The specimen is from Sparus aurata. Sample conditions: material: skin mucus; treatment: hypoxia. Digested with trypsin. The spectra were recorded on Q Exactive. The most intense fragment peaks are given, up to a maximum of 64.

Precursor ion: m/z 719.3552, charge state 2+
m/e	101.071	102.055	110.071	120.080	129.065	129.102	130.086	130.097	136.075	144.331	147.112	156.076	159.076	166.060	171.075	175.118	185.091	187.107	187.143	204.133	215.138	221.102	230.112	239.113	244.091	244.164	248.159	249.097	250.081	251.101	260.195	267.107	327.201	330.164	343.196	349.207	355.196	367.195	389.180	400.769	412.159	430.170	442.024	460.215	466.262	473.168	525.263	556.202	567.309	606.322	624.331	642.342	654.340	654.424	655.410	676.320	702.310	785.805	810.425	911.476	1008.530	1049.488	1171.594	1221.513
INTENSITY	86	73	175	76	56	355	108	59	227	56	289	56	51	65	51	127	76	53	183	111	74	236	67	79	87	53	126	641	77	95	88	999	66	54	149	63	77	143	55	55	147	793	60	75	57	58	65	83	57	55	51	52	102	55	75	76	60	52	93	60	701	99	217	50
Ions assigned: y1 +K at 147.112; y2 +G at 204.133; y3 +Y at 367.195; y4 +V at 466.262; y5 +T at 567.309; y6 +S at 654.340; y8 +GV at 810.425; y9 +T at 911.476; y10 +P at 1008.530; y11 +Y at 1171.594; b2 +EH at 267.107; b3 +Y at 430.170; y1-H2O at 129.102; y1-NH3 at 130.086; y2-NH3 at 187.107; b2-H2O at 249.097; b3-H2O at 412.159; a1 at 102.055; a2 at 239.113; internal TG at 159.076; internal PTGV at 355.196; imm H at 110.071; imm Y at 136.075
Potential peptides:
1. EHYPTGVSTVYGK	99%
Mods: none | Molecular formula: C65H96N16O21 | Monoisotopic mass: 1436.6936 Da | Precursor error: +1.6 ppm | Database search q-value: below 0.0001 | Protein match: F-actin-capping protein subunit alpha (capza1b, A0A671UUU3) | Residues: 140-152 | Protein's organism: Sparus aurata | Precursor neutral mass: 1436.696 Da | Order not shown by the fragments: E1-H2, G6-V7